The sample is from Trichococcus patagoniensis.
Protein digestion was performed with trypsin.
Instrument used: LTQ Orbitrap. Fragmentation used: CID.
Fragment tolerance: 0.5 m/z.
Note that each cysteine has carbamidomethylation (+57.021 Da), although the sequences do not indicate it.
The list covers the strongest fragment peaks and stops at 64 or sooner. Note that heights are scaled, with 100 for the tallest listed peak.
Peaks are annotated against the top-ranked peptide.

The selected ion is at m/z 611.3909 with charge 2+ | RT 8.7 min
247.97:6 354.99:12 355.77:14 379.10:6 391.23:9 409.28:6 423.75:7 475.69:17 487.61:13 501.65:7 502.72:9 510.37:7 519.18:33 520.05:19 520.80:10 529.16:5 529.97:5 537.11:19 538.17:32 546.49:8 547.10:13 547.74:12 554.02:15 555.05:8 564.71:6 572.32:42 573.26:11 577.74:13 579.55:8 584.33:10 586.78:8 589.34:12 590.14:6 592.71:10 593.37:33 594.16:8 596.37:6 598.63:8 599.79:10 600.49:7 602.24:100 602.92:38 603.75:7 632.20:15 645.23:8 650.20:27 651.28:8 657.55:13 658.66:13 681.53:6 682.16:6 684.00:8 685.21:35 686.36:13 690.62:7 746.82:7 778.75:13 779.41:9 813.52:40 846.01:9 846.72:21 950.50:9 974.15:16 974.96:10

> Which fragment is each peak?
y2 +TK = 247.97, y5 +PVK = 572.32, y6 +L = 685.21, y7 +K = 813.52, y8 +H = 950.50, y8 2+ = 475.69, b4 = 409.28, b5 +K = 537.11, b6 +L = 650.20, b10 2+ = 538.17, b4-H2O = 391.23, b6-H2O = 632.20, y9 2+ or b5-H2O = 519.18, precursor-H2O 2+ = 602.24, y5 isotope = 573.26, b6 isotope = 651.28, y6 isotope = 686.36

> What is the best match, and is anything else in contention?
1. LASHKLPVKTK | confident

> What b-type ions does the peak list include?
b4, b5, b6 and b10.

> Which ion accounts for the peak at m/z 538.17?
The peak at m/z 538.17 comes from b10 2+, that is, the first 10 residues (LASHKLPVKT), charge 2+.

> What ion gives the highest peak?
Peak at m/z 602.24, assigned precursor-H2O 2+: the whole peptide after loss of water.

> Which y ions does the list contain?
y2, y5, y6, y7 and y8.